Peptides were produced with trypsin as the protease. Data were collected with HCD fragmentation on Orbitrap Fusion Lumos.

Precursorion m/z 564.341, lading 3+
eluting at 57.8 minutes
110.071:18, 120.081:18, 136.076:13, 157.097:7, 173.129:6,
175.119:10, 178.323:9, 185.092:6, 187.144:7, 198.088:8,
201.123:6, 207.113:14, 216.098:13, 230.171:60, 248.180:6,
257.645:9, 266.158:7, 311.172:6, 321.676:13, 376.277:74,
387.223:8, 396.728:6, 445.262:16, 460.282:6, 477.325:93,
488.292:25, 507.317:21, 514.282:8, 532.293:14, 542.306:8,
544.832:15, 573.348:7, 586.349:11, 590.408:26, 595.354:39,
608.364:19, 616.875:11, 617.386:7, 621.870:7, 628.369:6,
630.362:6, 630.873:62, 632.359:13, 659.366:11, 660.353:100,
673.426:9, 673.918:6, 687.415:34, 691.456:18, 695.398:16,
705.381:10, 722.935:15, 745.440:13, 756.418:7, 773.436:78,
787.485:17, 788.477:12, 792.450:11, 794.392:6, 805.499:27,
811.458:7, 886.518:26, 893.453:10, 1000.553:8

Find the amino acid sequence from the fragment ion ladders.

Precursor neutral mass is 1690.001 Da (m/z 564.341, charge state 3+).

From a start of water plus a proton (19.018), the y ions read from the C-terminal end:
y1 376.277: +357.259 = K(+229.16)
y2 477.325: +101.048 = T
y3 590.408: +113.083 = L/I
y4 691.456: +101.048 = T
y5 805.499: +114.043 = N
Remaining mass between the last y ion and MH+: 885.51 = residues left unassigned

Series: b; read from: N-terminus; start: a proton (1.007):
b2 445.262: +444.255 = a gap consistent with N + T, or Q + S, after taking off the terminal +229.16
b3 532.293: +87.031 = S
b4 660.353: +128.060 = Q
b5 773.436: +113.083 = L/I
b6 886.518: +113.082 = L/I

Sequence with mass gaps: [444.255 Da]SQLLNTLTK(tmt). I and L are not distinguished.

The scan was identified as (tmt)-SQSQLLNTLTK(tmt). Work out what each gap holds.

The gap of 444.255 is (tmt)-SQ, calculated 444.254.
The peptide's calculated mass is 1690.003 Da.

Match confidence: very strong, 99%
Fragment matches: 198.088 is int. QS-H2O, 216.098 is int. QS, 230.171 is whole tag, 376.277 is y1, 445.262 is b2, 477.325 is y2, 514.282 is b3-H2O, 532.293 is b3, 590.408 is y3, 632.359 is a4, 660.353 is b4, 691.456 is y4, 745.440 is a5, 773.436 is b5, 787.485 is y5-H2O, 788.477 is y5-NH3, 805.499 is y5, 886.518 is b6